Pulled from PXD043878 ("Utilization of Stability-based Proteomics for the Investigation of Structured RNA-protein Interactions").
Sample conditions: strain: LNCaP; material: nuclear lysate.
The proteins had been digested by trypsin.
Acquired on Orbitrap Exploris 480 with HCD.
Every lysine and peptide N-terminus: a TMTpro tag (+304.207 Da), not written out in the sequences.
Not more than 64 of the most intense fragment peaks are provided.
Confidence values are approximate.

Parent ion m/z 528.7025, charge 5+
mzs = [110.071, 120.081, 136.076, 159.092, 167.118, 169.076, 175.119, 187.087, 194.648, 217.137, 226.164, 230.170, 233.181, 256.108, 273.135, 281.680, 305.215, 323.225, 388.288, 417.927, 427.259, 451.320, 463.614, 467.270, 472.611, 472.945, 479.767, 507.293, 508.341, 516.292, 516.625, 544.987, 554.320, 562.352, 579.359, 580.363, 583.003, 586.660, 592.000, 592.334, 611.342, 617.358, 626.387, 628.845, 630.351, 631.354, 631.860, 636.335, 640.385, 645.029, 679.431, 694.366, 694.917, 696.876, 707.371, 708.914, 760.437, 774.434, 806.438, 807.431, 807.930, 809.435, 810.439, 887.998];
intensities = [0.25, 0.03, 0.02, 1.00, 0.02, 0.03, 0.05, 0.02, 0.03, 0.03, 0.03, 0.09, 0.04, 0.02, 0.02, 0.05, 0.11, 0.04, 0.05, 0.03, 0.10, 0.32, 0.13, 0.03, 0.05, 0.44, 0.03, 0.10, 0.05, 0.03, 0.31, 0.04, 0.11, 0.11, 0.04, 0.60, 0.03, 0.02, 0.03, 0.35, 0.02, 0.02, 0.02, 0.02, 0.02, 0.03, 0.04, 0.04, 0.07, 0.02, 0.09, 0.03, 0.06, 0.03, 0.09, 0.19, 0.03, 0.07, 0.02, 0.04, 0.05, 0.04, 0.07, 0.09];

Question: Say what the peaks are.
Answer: 451.320 (y1), 226.164 (y1^2+), 580.363 (y2), 679.431 (y3), 640.385 (b5^2+), 427.259 (b5^3+), 708.914 (b6^2+), 472.945 (b6^3+), 774.434 (b7^2+), 516.625 (b7^3+), 554.320 (b8^3+), 887.998 (b9^2+), 592.334 (b9^3+), 562.352 (y2-H2O), 281.680 (y2-H2O^2+), 110.071 (imm H), 159.092 (imm W), 305.215 (intact tag)

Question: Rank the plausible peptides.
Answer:
#1 RKEQEHMINWVEK - 99%

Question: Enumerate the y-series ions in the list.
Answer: y1, y2 and y3.

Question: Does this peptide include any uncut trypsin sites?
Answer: 2: after R1 and K2.

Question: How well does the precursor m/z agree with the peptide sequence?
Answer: From the calculated m/z, 528.7040, an error of -2.8 ppm follows.

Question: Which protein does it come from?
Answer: ATP synthase peripheral stalk subunit b, mitochondrial (ATP5PB, P24539), residues 209 to 221.